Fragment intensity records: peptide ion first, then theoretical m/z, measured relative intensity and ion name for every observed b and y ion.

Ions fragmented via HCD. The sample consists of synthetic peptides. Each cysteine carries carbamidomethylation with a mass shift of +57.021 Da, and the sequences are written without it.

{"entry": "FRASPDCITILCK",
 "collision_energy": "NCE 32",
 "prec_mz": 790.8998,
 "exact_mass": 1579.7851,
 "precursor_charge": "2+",
 "mz": [147.113,304.177,307.143,417.682,420.228,454.241,462.246,474.224,524.748,533.312,559.299,581.290,634.359,637.832,674.326,834.356,907.474,947.440,1048.488,1119.554,1161.572,1274.656,1277.623,1434.687],
 "int": [22,8,100,11,44,2,9,8,34,14,3,5,10,2,36,21,5,18,40,6,48,39,5,8],
 "ann": ["y1","b2","y2","b7^2","y3","y7^2","b4","b8^2","b9^2","y4","b5","b10^2","y5","b11^2","b6","b7","y7","b8","b9","y9","b10","b11","y11","b12"]}

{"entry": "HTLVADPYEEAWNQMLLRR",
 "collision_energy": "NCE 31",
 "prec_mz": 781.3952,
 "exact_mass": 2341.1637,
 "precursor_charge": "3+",
 "mz": [175.119,239.114,352.198,451.266,522.303,594.327,637.330,658.848,723.370,734.383,804.901,853.428,910.941,946.460,995.994,1052.536,1103.060],
 "int": [10,32,4,4,1,5,7,5,1,1,1,100,5,14,14,24,18],
 "ann": ["y1","b2","b3","b4","b5","y9^2","b6","y10^2","y11^2","b7","y12^2","y13^2","y14^2","y15^2","y16^2","y17^2","y18^2"]}

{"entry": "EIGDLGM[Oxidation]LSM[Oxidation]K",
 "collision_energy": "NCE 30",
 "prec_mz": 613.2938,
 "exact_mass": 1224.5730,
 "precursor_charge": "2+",
 "mz": [147.113,243.134,294.148,300.155,381.180,406.206,415.182,463.720,492.230,494.264,528.266,548.772,585.288,641.300,698.321,811.405,926.432,983.454],
 "int": [22,28,14,2,38,12,9,4,9,22,3,6,8,14,100,35,10,72],
 "ann": ["y1","b2","y2","b3","y3","y7^2","b4","y8^2","y9^2","y4","b5","y10^2","b6","y5","y6","y7","y8","y9"]}

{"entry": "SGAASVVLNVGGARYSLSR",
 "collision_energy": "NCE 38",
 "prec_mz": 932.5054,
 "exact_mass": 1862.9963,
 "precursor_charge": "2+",
 "mz": [145.061,175.119,216.098,287.135,374.167,375.235,462.267,473.235,483.759,533.294,572.304,590.315,625.330,646.857,696.391,745.926,789.442,824.960,966.512,1065.580,1179.623,1292.707,1391.775,1577.876],
 "int": [26,87,100,48,45,11,12,34,8,17,20,8,24,13,24,13,14,29,19,13,19,27,20,9],
 "ann": ["b2","y1","b3","b4","b5","y3","y4","b6","y9^2","y10^2","b7","y11^2","y5","y12^2","y13^2","y14^2","y15^2","y16^2","y9","y10","y11","y12","y13","y15"]}

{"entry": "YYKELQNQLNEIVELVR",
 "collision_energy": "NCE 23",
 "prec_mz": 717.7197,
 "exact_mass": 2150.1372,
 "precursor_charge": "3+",
 "mz": [175.119,274.187,308.195,327.134,364.737,387.271,455.229,470.232,486.280,516.314,534.261,542.822,584.271,590.803,606.851,615.382,647.825,663.872,697.356,727.902,728.466,768.888,818.422,825.414,848.965,857.509,882.944,913.013,939.457,971.552,994.544,1067.516,1084.636,1180.600],
 "int": [16,13,2,12,3,15,3,7,10,41,46,8,3,34,2,100,22,19,15,11,54,28,8,19,3,37,6,18,13,82,5,18,19,12],
 "ann": ["y1","y2","y5^2","b2","y6^2","y3","b3","b7^2","y8^2","y4","b8^2","y9^2","b4","b9^2","y10^2","y5","b10^2","y11^2","b5","y12^2","y6","b12^2","b13^2","b6","y14^2","y7","b14^2","y15^2","b7","y8","y16^2","b8","y9","b9"]}

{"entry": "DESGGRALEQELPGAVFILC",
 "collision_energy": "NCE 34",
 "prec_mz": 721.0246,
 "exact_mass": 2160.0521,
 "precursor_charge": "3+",
 "mz": [179.048,245.077,292.133,332.109,405.217,522.241,586.763,643.305,755.860,779.412,876.465,878.929,915.417,1172.518,1285.602],
 "int": [100,17,35,3,2,7,15,5,10,2,8,3,8,14,14],
 "ann": ["y1","b2","y2","b3","y3","b10^2","b11^2","b12^2","b15^2","y7","y8","b17^2","b9","b11","b12"]}

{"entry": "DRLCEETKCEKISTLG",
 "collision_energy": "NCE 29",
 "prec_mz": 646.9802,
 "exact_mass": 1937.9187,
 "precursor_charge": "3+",
 "mz": [189.123,272.135,290.171,385.219,402.171,452.695,454.231,518.279,545.250,568.803,596.758,618.382,661.279,674.293,725.327,747.425,781.869,803.335,825.385,875.909,904.383,907.455,1032.478],
 "int": [60,8,8,12,9,13,12,19,37,36,14,12,51,47,93,16,75,100,35,72,51,41,15],
 "ann": ["y2","b2","y3","b3","b6^2","b7^2","y8^2","y9^2","b4","y10^2","b9^2","y6","b10^2","b5","b11^2","y7","b12^2","b6","b13^2","b14^2","b7","y8","b8"]}

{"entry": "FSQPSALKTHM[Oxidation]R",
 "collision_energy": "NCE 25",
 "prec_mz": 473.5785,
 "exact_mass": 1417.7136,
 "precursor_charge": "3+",
 "mz": [175.119,235.108,280.634,344.682,363.166,436.742,459.213,480.258,480.761,528.785,560.261,592.814,636.330,688.356,801.440,1056.562],
 "int": [1,8,1,1,2,1,1,5,2,100,4,12,37,2,1,1],
 "ann": ["y1","b2","y4^2","y5^2","b3","y7^2","y3","y8^2","b9^2","y9^2","y4","y10^2","y11^2","y5","y6","y9"]}

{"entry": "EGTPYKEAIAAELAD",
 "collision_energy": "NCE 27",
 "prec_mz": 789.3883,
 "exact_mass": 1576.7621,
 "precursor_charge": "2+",
 "mz": [134.045,187.071,205.082,288.119,318.166,438.709,447.209,495.251,518.246,530.769,548.235,566.288,589.283,630.809,645.832,687.351,702.367,722.870,773.404,805.373,876.410,989.494,1060.531,1131.568,1260.611,1290.658,1373.695],
 "int": [5,3,20,14,18,3,6,17,4,68,3,74,7,100,6,10,9,2,9,2,14,32,23,23,60,5,3],
 "ann": ["y1","b2","y2","b3","y3","b8^2","y4","b9^2","y5","b10^2","b5","b11^2","y6","b12^2","y12^2","b13^2","y7","b14^2","y8","b7","b8","b9","b10","b11","b12","y12","b13"]}